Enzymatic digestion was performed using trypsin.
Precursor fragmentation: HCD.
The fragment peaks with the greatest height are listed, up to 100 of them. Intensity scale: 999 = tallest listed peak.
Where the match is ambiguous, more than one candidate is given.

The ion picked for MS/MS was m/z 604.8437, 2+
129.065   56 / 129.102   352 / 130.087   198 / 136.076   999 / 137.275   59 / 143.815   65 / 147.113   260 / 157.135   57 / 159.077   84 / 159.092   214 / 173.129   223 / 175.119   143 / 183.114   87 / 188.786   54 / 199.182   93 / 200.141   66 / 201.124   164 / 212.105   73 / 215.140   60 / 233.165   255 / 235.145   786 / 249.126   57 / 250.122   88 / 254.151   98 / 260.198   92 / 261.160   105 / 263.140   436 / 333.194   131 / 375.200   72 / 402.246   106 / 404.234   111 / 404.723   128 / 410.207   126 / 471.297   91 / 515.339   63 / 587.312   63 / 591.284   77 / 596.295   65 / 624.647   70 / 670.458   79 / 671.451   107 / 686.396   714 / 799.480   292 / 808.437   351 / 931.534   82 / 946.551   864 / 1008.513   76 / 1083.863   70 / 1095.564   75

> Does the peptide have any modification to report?
No, none to report.

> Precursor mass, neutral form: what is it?
1207.673 Da, which is the difference m/z − 1.00728 multiplied by 2.

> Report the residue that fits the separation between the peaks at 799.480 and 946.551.
Gap of 147.071 observed, consistent with residue mass 147.068 for phenylalanine (F).

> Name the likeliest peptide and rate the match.
1. YVFLGNLINR (confident)

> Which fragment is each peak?
imm(Y) 136.08 | y1 175.12 | internal-FL-CO 233.17 | a2 235.15 | internal-FL 261.16 | b2 263.14 | y3 402.25 | b3 410.21 | y6 686.40 | y7 799.48 | y8 946.55

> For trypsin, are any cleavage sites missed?
None.

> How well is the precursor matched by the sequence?
The m/z should be 604.8429 in theory, so the error is +1.2 ppm.